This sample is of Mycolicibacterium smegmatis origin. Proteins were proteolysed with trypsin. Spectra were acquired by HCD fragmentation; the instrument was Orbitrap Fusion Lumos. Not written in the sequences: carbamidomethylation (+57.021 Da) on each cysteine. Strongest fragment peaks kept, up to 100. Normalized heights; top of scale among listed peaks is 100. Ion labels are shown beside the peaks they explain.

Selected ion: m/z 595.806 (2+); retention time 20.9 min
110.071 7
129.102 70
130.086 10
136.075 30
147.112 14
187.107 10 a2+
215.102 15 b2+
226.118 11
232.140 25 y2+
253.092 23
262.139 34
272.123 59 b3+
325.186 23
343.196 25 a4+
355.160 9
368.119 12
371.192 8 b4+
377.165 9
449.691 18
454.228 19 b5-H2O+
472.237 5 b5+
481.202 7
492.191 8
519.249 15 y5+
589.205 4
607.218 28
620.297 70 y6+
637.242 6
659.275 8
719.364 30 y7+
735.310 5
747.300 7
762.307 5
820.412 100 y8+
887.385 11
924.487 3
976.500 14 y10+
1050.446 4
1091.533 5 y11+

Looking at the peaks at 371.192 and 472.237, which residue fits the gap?
The gap is 101.045, which matches threonine (T), residue mass 101.048.

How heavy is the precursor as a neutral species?
1189.597 Da, where the mass equals 2 times (m/z − 1.00728).

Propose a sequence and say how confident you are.
VDGVTVTTADGR (0.99)